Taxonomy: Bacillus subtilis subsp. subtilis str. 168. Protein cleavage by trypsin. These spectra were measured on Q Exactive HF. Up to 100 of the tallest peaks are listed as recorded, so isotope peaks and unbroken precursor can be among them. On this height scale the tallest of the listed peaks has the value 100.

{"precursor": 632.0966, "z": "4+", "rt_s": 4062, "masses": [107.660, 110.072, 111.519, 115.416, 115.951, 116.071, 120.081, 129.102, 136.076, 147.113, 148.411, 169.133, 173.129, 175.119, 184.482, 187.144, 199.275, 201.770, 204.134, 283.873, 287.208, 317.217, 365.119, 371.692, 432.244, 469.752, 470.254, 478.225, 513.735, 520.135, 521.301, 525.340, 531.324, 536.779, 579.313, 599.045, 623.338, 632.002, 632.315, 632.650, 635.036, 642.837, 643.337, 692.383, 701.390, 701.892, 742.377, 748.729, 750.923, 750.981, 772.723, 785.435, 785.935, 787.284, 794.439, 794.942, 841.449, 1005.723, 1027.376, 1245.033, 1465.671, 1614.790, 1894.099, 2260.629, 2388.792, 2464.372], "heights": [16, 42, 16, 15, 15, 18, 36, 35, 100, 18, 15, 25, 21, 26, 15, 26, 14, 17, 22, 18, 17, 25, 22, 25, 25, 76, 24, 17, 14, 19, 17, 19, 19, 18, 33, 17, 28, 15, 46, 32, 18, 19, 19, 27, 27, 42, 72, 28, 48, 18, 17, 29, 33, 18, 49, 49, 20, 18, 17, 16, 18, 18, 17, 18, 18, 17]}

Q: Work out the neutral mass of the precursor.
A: 2524.357 Da, found by subtracting 1.00728 from the m/z and multiplying the difference by 4.

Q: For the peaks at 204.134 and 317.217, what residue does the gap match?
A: Observed difference: 113.083. Matching residue: leucine or isoleucine (L/I). Residue mass: 113.084.

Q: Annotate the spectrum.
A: immonium H at 110.072, immonium F at 120.081, y1-H2O at 129.102, immonium Y at 136.076, y1 at 147.113, y2 at 204.134, y3 at 317.217, y6++ at 371.692, y4 at 432.244, y8++ at 469.752, y8++ iso1 at 470.254, b5 at 525.340, y5 at 579.313, b13-H2O++ at 692.383, b13++ at 701.390, b13++ iso1 at 701.892, y6 at 742.377, b14++ at 750.923, b15-H2O++ at 785.435, b15-H2O++ iso1 at 785.935, b15++ at 794.439, b15++ iso1 at 794.942, y7 at 841.449

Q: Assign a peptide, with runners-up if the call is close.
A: KPLSVPIGLHEETVSPVYFDLGK [near certain]

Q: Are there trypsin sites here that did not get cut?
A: Zero.